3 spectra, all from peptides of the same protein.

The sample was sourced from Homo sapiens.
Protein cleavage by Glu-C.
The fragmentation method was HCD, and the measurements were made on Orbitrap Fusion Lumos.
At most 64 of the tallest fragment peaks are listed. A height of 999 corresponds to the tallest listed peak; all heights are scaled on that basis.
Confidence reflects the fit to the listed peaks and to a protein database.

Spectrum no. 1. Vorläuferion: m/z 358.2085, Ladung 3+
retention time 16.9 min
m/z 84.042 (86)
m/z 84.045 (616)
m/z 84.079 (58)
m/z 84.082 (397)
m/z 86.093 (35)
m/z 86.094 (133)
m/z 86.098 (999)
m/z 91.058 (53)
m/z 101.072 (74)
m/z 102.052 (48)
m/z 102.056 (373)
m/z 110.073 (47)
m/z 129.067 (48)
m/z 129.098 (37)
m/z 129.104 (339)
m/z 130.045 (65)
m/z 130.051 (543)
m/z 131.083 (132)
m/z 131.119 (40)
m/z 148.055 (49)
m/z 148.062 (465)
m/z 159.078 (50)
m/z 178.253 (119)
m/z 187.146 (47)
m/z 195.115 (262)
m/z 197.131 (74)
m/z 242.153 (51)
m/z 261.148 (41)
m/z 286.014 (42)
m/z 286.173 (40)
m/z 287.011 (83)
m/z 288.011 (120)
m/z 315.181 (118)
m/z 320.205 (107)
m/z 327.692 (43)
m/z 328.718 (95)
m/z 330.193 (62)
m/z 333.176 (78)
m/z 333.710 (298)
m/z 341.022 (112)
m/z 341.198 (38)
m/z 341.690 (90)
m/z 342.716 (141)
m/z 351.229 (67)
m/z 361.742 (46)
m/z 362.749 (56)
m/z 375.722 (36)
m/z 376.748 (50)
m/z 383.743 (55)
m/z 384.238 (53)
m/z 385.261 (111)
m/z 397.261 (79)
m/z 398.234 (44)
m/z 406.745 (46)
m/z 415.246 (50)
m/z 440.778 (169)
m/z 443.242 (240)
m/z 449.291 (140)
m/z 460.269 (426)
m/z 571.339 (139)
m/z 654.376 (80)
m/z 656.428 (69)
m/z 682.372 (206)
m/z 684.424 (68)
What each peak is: 84.045 = immonium E-H2O, 84.082 = immonium K-NH3, 86.098 = immonium L/I, 101.072 = immonium Q, 102.056 = immonium E, 130.051 = y1-H2O+, 131.083 = a2+, 148.062 = y1+, 159.078 = b2+, 261.148 = y2+, 286.173 = b5++, 315.181 = b3+, 333.710 = b6-H2O++, 342.716 = b6++, 398.234 = b7-NH3++, 406.745 = b7++, 415.246 = a4+, 443.242 = b4+, 571.339 = b5+, 656.428 = a6+, 684.424 = b6+
Match: SARQKLQLE
Estimated confidence: secure, 99%
Other candidates: -

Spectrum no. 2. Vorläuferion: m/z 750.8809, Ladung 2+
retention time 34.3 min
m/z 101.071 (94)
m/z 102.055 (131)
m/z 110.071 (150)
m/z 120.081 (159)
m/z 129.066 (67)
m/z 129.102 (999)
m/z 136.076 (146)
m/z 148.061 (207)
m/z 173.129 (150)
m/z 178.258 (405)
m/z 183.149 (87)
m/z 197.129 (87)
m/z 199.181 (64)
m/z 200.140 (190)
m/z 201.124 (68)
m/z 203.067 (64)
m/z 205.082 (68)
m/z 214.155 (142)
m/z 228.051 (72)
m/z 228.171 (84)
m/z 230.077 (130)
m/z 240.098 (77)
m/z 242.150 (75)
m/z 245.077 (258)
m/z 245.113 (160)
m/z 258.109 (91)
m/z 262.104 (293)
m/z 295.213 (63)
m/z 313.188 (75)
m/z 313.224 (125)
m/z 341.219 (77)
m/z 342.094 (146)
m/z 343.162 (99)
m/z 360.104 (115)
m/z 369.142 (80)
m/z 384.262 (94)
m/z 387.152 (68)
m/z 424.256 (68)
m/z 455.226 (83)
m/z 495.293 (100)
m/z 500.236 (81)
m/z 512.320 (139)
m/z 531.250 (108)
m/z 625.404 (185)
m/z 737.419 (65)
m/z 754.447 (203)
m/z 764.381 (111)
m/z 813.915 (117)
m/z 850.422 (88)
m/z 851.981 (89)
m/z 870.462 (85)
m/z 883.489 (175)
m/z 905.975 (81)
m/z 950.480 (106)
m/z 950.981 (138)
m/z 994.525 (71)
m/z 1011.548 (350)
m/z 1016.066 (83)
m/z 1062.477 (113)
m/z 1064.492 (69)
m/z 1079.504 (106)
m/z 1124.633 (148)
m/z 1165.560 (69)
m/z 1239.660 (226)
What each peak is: 101.071 = immonium Q, 102.055 = immonium E, 148.061 = y1+, 200.140 = b2+, 245.077 = y2-NH3+, 262.104 = y2+, 295.213 = b3-H2O+, 313.188 = IAQ internal, 313.224 = b3+, 343.162 = LDN internal, 360.104 = y3-NH3+, 369.142 = EEQ-H2O internal, 384.262 = b4+, 387.152 = EEQ internal, 495.293 = b5-NH3+, 500.236 = QLEE internal, 512.320 = b5+, 625.404 = b6+, 737.419 = b7-NH3+, 754.447 = b7+, 883.489 = b8+, 994.525 = b9-NH3+, 1011.548 = b9+, 1124.633 = b10+, 1239.660 = b11+
Match: AKIAQLEEQLDNE
Estimated confidence: secure, 98%
Other candidates: -

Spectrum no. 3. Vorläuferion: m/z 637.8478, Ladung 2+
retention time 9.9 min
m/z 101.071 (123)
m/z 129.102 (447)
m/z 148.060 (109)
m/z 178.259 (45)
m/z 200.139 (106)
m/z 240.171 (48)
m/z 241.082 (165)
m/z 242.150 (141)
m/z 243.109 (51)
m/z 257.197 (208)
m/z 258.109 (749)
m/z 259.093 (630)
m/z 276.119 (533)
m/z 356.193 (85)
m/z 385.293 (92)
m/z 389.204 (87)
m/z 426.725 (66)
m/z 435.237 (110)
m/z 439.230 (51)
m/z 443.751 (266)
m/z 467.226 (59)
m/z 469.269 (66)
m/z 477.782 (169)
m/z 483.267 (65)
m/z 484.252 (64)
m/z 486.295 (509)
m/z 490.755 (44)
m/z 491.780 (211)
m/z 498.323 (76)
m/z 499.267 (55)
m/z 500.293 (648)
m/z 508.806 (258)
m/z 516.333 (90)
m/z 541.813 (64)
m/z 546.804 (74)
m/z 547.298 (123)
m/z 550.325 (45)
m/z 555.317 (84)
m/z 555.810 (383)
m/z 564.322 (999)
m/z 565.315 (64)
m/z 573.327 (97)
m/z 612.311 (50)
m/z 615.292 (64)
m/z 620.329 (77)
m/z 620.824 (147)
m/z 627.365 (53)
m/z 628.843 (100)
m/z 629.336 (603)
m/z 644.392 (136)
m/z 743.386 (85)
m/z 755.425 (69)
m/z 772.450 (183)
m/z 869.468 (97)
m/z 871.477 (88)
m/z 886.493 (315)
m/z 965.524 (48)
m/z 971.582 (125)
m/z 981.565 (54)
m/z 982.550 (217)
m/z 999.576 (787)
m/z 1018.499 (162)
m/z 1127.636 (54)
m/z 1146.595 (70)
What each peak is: 101.071 = immonium Q, 148.060 = y1+, 240.171 = b2-NH3+, 242.150 = IQ internal, 243.109 = QN internal, 257.197 = b2+, 258.109 = y2-H2O+, 259.093 = y2-NH3+, 276.119 = y2+, 356.193 = QNI internal, 385.293 = b3+, 389.204 = y3+, 435.237 = b7-NH3++, 443.751 = b7++, 484.252 = QQNI internal, 491.780 = b8-NH3++, 498.323 = b4-H2O+, 500.293 = b8++, 516.333 = b4+, 555.317 = b9-H2O++, 555.810 = b9-NH3++, 564.322 = b9++, 627.365 = b5-NH3+, 628.843 = precursor-H2O++, 629.336 = precursor-NH3++, 644.392 = b5+, 755.425 = b6-NH3+, 772.450 = b6+, 869.468 = b7-NH3+, 886.493 = b7+, 971.582 = a8+, 981.565 = b8-H2O+, 982.550 = b8-NH3+, 999.576 = b8+, 1018.499 = y8+, 1127.636 = b9+, 1146.595 = y9+
Match: KKKMQQNIQE
Estimated confidence: secure, 99%
Other candidates: -

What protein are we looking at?
Myosin-9 (MYH9, P35579).